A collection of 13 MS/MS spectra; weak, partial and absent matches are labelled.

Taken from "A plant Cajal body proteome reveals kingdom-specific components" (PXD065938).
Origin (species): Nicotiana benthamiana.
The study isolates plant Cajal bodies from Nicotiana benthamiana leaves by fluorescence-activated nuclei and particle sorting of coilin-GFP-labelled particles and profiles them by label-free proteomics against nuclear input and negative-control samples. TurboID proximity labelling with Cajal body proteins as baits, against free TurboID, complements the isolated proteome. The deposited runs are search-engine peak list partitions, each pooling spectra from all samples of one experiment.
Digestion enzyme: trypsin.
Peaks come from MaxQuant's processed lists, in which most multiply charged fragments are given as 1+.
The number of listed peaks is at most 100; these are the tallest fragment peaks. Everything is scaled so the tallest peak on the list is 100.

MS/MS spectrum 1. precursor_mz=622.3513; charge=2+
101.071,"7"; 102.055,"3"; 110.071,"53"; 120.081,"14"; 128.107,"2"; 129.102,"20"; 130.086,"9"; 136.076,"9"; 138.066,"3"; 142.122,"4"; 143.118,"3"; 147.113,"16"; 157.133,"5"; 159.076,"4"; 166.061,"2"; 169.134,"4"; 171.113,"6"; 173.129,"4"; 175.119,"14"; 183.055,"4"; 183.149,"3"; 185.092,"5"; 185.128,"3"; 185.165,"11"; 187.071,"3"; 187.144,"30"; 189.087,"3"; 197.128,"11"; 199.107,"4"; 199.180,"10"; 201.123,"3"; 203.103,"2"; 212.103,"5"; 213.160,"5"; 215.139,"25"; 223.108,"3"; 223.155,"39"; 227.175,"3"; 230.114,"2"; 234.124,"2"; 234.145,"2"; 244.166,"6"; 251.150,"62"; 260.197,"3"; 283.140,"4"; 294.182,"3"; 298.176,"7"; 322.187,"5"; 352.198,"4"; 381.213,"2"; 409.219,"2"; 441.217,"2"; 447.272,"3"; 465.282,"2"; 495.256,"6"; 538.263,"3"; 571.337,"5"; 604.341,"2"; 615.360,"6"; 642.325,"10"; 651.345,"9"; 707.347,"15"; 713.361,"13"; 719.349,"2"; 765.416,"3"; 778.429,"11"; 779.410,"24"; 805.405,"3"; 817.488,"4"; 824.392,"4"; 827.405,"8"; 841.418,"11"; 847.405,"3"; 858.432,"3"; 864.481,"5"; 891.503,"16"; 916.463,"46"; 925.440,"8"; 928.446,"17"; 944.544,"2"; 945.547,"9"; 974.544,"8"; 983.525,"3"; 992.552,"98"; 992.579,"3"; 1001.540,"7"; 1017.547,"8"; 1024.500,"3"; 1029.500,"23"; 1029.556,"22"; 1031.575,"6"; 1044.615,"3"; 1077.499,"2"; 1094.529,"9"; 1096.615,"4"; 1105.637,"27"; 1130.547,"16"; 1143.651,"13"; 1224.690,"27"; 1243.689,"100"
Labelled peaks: y1 = 175.119; y5 = 615.360; y7 = 891.503; y8 = 992.552; y9 = 1105.637; b2 = 251.150; b3 = 352.198; b4 = 465.282; y8-H2O = 974.544; b4-H2O = 447.272; a2 = 223.155; immonium Q = 101.071; immonium H = 110.071; immonium Y = 136.076
Candidates:
  HLTIYQAIQR as its M+1 isotope, probability 99%

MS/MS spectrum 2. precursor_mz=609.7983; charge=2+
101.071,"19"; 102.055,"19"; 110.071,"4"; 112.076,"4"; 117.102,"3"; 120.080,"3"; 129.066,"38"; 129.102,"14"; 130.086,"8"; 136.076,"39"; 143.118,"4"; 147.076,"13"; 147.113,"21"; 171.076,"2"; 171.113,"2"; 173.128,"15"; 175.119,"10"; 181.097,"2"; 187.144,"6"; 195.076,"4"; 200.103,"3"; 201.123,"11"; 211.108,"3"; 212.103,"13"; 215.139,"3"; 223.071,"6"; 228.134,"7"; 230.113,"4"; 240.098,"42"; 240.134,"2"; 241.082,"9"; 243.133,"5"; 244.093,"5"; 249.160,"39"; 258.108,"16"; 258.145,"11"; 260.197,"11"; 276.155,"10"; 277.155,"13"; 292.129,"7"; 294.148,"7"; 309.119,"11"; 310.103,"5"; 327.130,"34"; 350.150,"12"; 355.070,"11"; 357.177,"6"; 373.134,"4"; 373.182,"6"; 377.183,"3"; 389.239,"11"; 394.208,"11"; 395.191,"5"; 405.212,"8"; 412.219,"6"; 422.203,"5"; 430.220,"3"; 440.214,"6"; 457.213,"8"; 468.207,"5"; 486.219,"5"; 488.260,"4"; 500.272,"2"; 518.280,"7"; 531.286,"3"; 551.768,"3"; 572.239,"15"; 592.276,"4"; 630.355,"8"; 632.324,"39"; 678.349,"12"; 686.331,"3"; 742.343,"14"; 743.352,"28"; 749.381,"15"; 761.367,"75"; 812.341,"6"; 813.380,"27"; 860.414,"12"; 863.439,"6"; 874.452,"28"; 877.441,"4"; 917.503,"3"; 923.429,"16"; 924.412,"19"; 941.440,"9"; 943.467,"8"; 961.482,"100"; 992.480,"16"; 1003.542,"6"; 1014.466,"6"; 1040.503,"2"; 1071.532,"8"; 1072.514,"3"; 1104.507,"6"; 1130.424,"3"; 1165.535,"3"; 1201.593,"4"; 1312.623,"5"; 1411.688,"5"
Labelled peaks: y1 = 147.113; y2 = 294.148; y3 = 457.213; y4 = 572.239; y6 = 742.343; y7 = 813.380; y8 = 941.440; y9 = 1104.507; b2 = 277.155; b3 = 405.212; y1-H2O = 129.102; y1-NH3 = 130.086; y6-CH4SO = 678.349; y7-CH4SO = 749.381; y8-CH4SO = 877.441; y8-H2O = 923.429; y8-NH3 = 924.412; y9-CH4SO = 1040.503; a2 = 249.160; int AGID = 357.177; immonium Q = 101.071; immonium Y = 136.076; y6 M+1 = 743.352
Candidates:
  LYQAGIDYM[Oxidation]K as its M+1 isotope, probability 99%

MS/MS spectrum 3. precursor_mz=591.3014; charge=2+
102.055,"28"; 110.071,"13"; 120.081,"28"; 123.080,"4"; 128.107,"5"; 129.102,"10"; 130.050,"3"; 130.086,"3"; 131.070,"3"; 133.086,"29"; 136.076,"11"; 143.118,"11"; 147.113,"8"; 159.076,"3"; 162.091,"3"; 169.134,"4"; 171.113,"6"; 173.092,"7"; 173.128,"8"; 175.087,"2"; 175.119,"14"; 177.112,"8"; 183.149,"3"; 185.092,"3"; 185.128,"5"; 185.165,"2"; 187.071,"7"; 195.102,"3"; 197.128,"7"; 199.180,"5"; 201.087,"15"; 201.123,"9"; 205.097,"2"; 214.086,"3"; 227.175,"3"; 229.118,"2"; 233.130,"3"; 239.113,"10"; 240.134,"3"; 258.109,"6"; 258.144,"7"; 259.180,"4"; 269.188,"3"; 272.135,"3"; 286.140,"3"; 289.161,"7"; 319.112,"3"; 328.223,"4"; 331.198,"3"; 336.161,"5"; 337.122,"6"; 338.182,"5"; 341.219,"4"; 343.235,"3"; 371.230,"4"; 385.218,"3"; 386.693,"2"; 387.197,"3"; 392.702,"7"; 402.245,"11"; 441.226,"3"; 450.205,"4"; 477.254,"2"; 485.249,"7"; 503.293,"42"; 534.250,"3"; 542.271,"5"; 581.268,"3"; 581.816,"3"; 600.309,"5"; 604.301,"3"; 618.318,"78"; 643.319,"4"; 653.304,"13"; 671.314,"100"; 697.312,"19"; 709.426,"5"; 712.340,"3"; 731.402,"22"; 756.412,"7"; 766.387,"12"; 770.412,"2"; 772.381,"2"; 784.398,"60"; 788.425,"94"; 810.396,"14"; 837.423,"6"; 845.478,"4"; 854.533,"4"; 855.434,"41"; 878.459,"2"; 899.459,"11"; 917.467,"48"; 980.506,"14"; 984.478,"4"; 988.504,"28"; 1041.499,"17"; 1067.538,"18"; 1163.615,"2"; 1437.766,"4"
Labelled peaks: y1 = 175.119; y2 = 289.161; y3 = 402.245; y4 = 503.293; y7 = 788.425; b2 = 159.076; y2-NH3 = 272.135; y3-NH3 = 385.218; y7-H2O = 770.412; int TPS = 286.140; immonium F = 120.081
Candidates:
  TGSFTPSTLNR as its M+1 isotope, probability 99%

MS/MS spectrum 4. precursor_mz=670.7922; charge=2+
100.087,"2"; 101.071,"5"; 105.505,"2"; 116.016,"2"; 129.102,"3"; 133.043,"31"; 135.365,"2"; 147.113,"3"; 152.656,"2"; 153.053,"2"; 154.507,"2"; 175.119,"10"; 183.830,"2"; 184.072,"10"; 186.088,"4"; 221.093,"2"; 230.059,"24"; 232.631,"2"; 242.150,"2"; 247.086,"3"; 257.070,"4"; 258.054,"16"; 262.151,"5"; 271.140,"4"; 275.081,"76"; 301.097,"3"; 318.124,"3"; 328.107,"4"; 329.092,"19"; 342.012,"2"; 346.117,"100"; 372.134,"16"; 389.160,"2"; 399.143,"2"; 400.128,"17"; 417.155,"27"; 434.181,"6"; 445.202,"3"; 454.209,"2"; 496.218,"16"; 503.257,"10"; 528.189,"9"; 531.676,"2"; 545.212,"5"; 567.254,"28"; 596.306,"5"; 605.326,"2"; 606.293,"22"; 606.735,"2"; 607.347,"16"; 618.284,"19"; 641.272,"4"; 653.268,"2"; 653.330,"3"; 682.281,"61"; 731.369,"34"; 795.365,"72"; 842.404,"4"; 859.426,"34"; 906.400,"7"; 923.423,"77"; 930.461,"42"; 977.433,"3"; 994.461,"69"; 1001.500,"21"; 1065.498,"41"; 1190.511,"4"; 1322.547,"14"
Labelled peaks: y1 = 175.119; y2 = 262.151; y4 = 496.218; y5 = 567.254; y6 = 682.281; y7 = 795.365; y8 = 923.423; y9 = 994.461; y10 = 1065.498; b2 = 275.081; b3 = 346.117; b4 = 417.155; b5 = 545.212; y5-CH4SO = 503.257; y6-CH4SO = 618.284; y7-CH4SO = 731.369; y8-CH4SO = 859.426; y8-NH3 = 906.400; y9-CH4SO = 930.461; y9-NH3 = 977.433; y10-CH4SO = 1001.500; b2-H2O = 257.070; b2-NH3 = 258.054; b3-H2O = 328.107; b3-NH3 = 329.092; b4-H2O = 399.143; b4-NH3 = 400.128; b5-NH3 = 528.189; b6-NH3 = 641.272; a1 = 133.043; a2 = 247.086; a3 = 318.124; a4 = 389.160; int NA = 186.088; int QL = 242.150; int AAQ = 271.140; immonium Q = 101.071
Candidates:
  C[Carbamidomethyl]NAAQLDASM[Oxidation]SR as its M+1 isotope, probability 99%

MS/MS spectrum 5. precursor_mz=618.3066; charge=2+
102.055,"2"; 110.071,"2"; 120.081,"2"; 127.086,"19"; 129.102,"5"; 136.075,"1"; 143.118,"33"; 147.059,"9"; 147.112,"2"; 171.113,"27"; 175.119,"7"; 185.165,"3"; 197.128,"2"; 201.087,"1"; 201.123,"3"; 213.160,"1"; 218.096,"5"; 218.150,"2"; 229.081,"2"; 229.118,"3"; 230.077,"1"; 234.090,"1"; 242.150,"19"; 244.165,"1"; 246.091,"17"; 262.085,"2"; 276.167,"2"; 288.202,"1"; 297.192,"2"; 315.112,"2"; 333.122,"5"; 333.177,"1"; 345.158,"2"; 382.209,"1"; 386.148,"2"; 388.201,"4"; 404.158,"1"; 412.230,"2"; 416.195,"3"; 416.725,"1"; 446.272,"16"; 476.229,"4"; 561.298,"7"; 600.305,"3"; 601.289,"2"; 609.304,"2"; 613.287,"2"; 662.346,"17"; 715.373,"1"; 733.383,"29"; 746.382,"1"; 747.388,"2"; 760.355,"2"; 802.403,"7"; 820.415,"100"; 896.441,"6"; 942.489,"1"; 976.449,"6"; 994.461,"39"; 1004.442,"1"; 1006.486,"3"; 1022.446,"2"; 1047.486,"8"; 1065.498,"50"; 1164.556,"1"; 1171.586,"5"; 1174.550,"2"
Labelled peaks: -
Candidates: not identified

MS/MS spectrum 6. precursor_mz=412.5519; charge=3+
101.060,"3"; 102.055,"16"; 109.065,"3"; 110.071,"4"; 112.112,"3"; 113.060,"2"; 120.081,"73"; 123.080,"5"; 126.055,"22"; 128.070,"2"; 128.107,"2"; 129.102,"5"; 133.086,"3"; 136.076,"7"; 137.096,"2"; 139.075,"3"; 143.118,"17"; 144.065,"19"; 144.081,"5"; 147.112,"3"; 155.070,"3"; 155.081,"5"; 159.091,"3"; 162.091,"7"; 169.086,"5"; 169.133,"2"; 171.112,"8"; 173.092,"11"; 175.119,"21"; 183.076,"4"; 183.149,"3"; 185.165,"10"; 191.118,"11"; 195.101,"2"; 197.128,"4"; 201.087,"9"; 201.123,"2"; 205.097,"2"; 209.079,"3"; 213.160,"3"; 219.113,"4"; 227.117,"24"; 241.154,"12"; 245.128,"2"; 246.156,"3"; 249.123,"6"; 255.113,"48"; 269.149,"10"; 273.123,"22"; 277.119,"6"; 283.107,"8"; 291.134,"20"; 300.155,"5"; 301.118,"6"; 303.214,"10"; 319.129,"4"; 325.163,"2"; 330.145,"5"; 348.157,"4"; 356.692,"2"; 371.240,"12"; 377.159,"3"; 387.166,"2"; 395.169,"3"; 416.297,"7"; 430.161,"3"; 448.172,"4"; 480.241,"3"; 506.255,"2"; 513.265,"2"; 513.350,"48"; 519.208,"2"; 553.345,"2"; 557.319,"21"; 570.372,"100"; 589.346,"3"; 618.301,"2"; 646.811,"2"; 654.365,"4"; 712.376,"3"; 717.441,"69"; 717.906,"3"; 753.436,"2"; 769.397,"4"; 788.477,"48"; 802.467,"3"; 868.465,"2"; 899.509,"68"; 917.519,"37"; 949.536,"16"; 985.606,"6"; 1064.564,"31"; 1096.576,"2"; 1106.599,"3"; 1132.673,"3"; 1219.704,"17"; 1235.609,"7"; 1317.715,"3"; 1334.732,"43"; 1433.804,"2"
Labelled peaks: y1 = 175.119; y2 = 303.214; y3 = 416.297; y4 = 513.350; y5 = 570.372; y6 = 717.441; y7 = 788.477; y8 = 917.519; b2 = 319.129; b3 = 448.172; b4 = 519.208; y5-NH3 = 553.345; y8-H2O = 899.509; b2-H2O = 301.118; b3-H2O = 430.161; a1 = 144.065; a2 = 291.134; int GP = 155.081; int EA-CO = 173.092; int EA-H2O = 183.076; int AF-CO = 191.118; int EA = 201.087; int FG = 205.097; int AF = 219.113; int FE-CO = 249.123; int FE = 277.119; int FEA-H2O = 330.145; int FEA = 348.157; immonium E = 102.055; immonium F = 120.081
Candidates:
  [Acetyl]-EFEAFGPIKR, probability 75%

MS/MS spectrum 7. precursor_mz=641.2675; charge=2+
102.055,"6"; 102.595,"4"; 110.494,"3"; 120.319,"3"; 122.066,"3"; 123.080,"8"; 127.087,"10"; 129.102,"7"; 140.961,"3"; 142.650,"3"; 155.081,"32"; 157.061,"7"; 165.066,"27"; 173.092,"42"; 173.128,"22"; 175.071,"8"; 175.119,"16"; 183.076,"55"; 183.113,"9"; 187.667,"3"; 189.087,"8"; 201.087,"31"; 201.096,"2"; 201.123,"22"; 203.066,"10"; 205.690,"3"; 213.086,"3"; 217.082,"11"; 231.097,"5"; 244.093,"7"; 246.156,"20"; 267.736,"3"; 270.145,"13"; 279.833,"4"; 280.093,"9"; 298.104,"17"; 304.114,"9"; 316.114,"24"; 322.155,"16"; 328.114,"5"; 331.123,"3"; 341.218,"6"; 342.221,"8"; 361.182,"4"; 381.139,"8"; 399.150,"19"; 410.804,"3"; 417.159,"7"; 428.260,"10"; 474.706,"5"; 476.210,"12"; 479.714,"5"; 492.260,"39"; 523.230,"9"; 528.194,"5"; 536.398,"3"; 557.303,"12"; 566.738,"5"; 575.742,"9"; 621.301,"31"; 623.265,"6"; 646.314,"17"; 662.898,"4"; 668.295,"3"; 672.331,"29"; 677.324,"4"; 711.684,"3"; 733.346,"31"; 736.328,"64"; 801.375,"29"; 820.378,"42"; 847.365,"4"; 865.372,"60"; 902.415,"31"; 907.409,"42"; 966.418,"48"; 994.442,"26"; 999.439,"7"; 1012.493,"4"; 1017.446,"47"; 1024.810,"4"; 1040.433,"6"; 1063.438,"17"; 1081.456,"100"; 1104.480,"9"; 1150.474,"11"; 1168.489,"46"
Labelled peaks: y1 = 175.119; y2 = 322.155; y4 = 492.260; y5 = 621.301; y6 = 736.328; y7 = 865.372; y8 = 966.418; b2 = 201.087; b3 = 316.114; b4 = 417.159; y4-CH4SO = 428.260; y5-CH4SO = 557.303; y6-CH4SO = 672.331; y7-CH4SO = 801.375; y7-H2O = 847.365; y8-CH4SO = 902.415; y8-H2O²⁺ = 474.706; y9-CH4SO = 1017.446; y9-H2O = 1063.438; y10-CH4SO = 1104.480; y10-H2O = 1150.474; y10-H2O²⁺ = 575.742; b2-H2O = 183.076; b3-H2O = 298.104; b4-H2O = 399.150; b5-H2O = 528.194; a2 = 173.092; int SD-CO = 175.071; int DT-CO = 189.087; int SD = 203.066; int TE-H2O = 213.086; int DT = 217.082; int TE = 231.097; int SDT = 304.114; immonium E = 102.055
Candidates:
  [Acetyl]-ASDTEDEGIM[Oxidation]R, probability 80%

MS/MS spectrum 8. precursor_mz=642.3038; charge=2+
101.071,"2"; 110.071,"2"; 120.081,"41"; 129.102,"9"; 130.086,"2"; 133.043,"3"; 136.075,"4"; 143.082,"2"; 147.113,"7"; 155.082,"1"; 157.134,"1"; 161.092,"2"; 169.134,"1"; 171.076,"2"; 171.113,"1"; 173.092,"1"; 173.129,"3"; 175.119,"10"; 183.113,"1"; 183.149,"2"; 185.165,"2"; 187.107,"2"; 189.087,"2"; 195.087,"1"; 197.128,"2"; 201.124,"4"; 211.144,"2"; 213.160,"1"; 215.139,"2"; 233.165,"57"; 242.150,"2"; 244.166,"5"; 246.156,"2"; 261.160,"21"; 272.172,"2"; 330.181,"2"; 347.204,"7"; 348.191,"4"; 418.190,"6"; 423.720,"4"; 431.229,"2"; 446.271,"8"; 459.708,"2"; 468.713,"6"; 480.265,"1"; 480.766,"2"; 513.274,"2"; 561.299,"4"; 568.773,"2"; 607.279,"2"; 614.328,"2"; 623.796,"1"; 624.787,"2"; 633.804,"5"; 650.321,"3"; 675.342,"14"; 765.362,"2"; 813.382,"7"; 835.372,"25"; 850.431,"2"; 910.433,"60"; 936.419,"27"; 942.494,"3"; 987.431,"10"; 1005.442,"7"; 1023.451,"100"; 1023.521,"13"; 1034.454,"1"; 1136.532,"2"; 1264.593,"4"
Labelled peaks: y1 = 175.119; y2 = 246.156; y3 = 347.204; y4 = 446.271; y5 = 561.299; y6 = 675.342; y7 = 835.372; y7²⁺ = 418.190; y8 = 936.419; y8²⁺ = 468.713; y9 = 1023.451; y10 = 1136.532; y10²⁺ = 568.773; b2 = 261.160; b3 = 348.191; y8-H2O²⁺ = 459.708; y9-H2O = 1005.442; b3-H2O = 330.181; b4-H2O = 431.229; a2 = 233.165; int TA-H2O = 155.082; int ST-CO = 161.092; int ST-H2O = 171.076; int TA = 173.092; int LS-CO = 173.129; int LS-H2O = 183.113; int ST = 189.087; int LS = 201.124; immonium F = 120.081; immonium C(cam) = 133.043
Candidates:
  FLSTC[Carbamidomethyl]NDVTAR, probability 75%

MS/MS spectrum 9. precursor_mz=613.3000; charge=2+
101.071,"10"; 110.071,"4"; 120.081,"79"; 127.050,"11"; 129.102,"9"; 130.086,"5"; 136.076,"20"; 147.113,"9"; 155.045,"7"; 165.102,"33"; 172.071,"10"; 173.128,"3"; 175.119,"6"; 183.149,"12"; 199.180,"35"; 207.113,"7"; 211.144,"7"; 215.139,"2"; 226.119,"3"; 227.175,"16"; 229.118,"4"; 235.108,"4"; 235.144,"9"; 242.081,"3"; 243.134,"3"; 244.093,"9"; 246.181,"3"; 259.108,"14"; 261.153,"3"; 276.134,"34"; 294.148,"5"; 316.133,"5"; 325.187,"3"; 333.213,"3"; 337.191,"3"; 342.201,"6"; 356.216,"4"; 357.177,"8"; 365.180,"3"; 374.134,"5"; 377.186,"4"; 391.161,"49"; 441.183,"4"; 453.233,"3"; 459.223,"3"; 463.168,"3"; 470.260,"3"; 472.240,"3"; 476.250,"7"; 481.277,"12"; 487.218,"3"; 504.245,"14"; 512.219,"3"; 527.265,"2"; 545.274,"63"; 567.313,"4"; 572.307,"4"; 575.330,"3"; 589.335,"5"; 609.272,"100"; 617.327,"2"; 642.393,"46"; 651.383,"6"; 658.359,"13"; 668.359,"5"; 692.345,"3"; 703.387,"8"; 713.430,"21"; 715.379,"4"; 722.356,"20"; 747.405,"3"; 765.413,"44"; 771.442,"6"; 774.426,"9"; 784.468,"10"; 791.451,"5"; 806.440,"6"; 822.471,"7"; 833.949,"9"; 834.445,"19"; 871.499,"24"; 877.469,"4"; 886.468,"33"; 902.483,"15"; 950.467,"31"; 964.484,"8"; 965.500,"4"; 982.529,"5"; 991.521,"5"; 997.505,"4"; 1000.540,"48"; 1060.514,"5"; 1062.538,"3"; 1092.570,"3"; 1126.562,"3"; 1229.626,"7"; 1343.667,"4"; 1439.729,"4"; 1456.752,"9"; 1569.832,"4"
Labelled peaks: y1 = 147.113; y2 = 294.148; y4 = 512.219; y5 = 609.272; y6 = 722.356; y8 = 950.467; b2 = 276.134; b3 = 391.161; b4 = 504.245; b5 = 617.327; y1-H2O = 129.102; y1-NH3 = 130.086; y5-CH4SO = 545.274; y6-CH4SO = 658.359; y7-CH4SO = 771.442; y8-CH4SO = 886.468; y9-H2O = 1060.514; b2-NH3 = 259.108; b3-NH3 = 374.134; b4-NH3 = 487.218; a4 = 476.250; a5 = 589.335; int PSM = 316.133; int DLL = 342.201; int QDL = 357.177; int PSMM[Oxidation] = 463.168; int QDLL = 470.260; immonium Q = 101.071; immonium F = 120.081
Candidates:
  FQDLLPSMM[Oxidation]K, probability 75%
  FQDLLPAMM[Dioxidation]K, probability 5%
  FQDLLPAM[Dioxidation]MK, probability 5%

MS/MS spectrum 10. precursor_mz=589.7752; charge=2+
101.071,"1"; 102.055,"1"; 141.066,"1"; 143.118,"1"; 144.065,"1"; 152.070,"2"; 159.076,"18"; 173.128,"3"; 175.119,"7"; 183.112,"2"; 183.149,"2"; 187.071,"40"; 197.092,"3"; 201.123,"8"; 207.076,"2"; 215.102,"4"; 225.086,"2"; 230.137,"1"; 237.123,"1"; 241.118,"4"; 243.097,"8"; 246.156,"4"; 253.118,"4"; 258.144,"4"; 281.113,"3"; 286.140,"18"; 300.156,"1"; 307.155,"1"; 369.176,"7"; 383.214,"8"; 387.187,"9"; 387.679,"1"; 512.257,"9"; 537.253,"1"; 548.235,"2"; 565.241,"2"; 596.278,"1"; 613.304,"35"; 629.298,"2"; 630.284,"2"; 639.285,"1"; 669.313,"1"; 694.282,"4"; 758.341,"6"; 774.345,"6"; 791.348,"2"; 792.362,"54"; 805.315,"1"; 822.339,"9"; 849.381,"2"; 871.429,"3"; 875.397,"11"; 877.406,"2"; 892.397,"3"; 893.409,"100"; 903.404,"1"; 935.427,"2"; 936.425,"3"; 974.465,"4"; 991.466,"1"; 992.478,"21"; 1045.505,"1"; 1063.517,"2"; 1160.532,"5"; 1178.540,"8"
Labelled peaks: -
Candidates: unassigned

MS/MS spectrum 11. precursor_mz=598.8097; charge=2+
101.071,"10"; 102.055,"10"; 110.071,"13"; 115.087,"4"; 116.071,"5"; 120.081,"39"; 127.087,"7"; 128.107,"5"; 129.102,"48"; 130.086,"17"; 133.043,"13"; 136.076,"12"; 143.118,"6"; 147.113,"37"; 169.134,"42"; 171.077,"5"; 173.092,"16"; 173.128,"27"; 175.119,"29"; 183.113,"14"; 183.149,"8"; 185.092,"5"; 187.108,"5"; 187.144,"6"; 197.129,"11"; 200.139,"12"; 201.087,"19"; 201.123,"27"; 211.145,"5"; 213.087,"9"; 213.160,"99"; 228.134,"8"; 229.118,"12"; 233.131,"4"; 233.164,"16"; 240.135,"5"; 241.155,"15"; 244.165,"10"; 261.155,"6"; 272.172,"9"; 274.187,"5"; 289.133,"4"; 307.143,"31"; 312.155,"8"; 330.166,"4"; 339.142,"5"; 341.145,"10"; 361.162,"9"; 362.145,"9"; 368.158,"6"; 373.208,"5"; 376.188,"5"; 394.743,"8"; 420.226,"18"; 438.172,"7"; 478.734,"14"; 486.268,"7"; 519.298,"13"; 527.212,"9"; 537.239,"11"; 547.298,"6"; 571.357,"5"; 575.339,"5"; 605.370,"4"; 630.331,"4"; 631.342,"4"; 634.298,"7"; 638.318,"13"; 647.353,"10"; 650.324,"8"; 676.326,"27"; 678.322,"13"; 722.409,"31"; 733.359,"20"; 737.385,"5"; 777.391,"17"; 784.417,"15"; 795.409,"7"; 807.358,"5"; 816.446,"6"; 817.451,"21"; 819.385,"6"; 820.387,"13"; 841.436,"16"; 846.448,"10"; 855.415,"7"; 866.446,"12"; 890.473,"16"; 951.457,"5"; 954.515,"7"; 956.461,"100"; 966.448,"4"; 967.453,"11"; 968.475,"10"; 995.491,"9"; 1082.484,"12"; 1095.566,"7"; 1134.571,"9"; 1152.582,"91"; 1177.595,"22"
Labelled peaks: y1 = 147.113; y2 = 307.143; y3 = 420.226; y4 = 519.298; y5 = 647.353; y6 = 784.417; y7 = 841.436; y8 = 956.461; y8²⁺ = 478.734; b2 = 241.155; b6 = 678.322; b7 = 777.391; b8 = 890.473; y1-H2O = 129.102; y1-NH3 = 130.086; y2-H2O = 289.133; y5-NH3 = 630.331; a2 = 213.160; a6 = 650.324; int DGHQ = 438.172; immonium Q = 101.071; immonium H = 110.071; immonium C(cam) = 133.043
Candidates:
  [Delta:H(2)C(2)]-TIDGHQVLC[Carbamidomethyl]K, probability 50%

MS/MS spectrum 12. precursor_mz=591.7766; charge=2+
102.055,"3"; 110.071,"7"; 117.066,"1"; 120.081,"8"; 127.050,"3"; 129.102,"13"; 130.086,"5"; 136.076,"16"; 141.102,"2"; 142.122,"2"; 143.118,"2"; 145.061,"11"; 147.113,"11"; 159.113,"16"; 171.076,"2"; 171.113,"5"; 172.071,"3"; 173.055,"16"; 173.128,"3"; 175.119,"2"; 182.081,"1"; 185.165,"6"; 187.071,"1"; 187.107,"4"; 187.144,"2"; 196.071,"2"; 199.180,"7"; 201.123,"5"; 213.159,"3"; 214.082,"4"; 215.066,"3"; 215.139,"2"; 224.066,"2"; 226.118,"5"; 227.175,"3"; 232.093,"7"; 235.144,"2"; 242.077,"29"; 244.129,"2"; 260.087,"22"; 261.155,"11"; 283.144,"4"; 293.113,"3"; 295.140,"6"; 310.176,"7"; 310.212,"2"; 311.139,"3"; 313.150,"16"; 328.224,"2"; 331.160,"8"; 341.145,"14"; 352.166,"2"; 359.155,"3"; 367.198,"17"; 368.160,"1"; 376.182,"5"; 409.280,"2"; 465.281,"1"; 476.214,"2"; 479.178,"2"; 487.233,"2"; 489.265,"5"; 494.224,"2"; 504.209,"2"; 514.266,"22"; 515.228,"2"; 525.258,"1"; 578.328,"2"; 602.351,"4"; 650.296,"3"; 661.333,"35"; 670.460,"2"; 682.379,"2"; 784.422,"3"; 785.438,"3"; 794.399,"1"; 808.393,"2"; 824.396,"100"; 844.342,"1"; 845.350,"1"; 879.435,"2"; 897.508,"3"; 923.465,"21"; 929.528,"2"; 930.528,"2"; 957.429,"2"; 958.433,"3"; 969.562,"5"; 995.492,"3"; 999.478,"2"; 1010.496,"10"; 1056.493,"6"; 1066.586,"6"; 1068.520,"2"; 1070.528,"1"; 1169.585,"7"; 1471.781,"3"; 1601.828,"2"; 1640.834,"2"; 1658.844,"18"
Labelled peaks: y1 = 147.113; y2 = 310.176; y3 = 367.198; y4 = 514.266; y5 = 661.333; y6 = 824.396; y7 = 923.465; y8 = 1010.496; b2 = 173.055; b3 = 260.087; b4 = 359.155; y1-H2O = 129.102; y1-NH3 = 130.086; y9-H2O²⁺ = 525.258; b3-H2O = 242.077; b4-H2O = 341.145; b5-H2O = 504.209; a2 = 145.061; a3 = 232.093; a4 = 331.160; int SV-CO = 159.113; int SV = 187.107; int GSV-H2O = 226.118; int GSV = 244.129; int YF-CO = 283.144; int YF = 311.139; int FFG = 352.166; int FGY = 368.160; int YFFG = 515.228; immonium F = 120.081; immonium Y = 136.076
Candidates:
  N[Deamidated]GSVYFFGYK, probability 99%

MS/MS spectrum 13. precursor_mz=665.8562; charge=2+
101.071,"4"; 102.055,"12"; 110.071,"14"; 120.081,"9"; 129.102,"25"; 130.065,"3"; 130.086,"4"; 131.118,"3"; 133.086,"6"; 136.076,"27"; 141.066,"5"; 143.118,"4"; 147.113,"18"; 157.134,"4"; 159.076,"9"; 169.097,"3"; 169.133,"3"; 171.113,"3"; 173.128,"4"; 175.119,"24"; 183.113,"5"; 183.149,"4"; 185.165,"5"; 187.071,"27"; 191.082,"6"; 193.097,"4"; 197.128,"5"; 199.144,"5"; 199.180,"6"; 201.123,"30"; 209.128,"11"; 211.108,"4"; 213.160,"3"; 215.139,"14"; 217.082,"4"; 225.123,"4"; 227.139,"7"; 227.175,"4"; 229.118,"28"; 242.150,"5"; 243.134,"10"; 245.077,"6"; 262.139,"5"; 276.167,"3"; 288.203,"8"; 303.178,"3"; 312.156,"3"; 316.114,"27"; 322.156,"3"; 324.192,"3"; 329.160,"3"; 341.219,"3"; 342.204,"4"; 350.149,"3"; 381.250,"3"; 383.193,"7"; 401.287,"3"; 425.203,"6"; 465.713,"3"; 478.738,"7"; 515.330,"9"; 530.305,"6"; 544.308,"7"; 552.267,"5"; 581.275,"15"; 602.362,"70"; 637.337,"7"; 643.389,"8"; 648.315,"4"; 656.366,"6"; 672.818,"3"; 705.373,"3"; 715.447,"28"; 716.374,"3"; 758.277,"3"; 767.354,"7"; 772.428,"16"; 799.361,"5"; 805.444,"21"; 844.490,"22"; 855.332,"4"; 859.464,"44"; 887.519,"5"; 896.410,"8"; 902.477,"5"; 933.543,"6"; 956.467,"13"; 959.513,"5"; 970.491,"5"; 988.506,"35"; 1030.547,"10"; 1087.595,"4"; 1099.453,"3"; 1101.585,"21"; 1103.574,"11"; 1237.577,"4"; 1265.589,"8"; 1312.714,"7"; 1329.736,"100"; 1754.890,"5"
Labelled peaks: y1 = 175.119; y2 = 303.178; y4 = 530.305; y5 = 643.389; y6 = 772.428; y7 = 859.464; y8 = 988.506; y9 = 1101.585; b2 = 229.118; b3 = 342.204; y8-H2O = 970.491; b2-H2O = 211.108; b3-H2O = 324.192; a1 = 102.055; a2 = 201.123; int INL = 341.219; immonium Q = 101.071
Candidates:
  EVIESEINLQR as its M+1 isotope, probability 99%